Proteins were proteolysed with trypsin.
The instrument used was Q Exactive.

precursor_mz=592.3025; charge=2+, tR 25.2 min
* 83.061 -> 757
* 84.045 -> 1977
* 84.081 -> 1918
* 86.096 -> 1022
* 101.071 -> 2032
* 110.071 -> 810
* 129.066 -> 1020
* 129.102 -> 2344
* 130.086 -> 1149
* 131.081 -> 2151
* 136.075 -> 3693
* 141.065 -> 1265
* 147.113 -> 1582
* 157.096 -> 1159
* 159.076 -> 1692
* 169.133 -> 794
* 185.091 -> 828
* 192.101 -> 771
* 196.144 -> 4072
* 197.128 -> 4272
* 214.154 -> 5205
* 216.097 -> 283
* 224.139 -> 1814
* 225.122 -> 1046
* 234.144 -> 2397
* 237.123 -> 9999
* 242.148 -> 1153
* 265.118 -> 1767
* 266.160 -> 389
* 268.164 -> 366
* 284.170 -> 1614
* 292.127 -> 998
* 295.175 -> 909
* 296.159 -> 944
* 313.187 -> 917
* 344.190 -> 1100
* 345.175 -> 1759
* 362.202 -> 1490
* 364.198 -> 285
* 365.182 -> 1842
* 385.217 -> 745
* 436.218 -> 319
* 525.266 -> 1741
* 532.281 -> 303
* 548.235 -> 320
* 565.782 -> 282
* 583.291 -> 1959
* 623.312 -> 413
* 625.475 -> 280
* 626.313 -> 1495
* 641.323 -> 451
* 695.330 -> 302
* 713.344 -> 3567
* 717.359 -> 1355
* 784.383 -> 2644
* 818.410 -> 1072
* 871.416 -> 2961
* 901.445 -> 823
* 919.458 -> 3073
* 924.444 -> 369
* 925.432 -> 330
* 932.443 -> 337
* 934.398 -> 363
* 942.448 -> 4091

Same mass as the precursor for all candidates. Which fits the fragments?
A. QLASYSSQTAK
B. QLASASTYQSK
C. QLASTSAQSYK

QLASASTYQSK, choice B. Tally of matched b and y ions: 7 for A, 11 for B and 8 for C.

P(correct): 99%
Explained peaks: 147.11 [y1], 234.14 [y2], 362.20 [y3], 525.27 [y4], 626.31 [y5], 713.34 [y6], 784.38 [y7], 871.42 [y8], 942.45 [y9], 242.15 [b2], 313.19 [b3], 129.10 [y1-H2O], 130.09 [y1-NH3], 344.19 [y3-H2O], 345.18 [y3-NH3], 695.33 [y6-H2O], 924.44 [y9-H2O], 925.43 [y9-NH3], 224.14 [b2-H2O], 225.12 [b2-NH3], 295.18 [b3-H2O], 296.16 [b3-NH3], 641.32 [b7-H2O], 932.44 [b9-H2O], 101.07 [a1], 214.15 [a2], 583.29 [precursor-H2O^2+], 131.08 [internal AS-CO], 141.07 [internal AS-H2O], 159.08 [internal AS], 216.10 [internal QS], 237.12 [internal TY-CO], 265.12 [internal TY], 292.13 [internal YQ], 84.05 [Imm-Q-NH3], 84.08 [Imm-K-NH3], 86.10 [Imm-L/I], 136.08 [Imm-Y]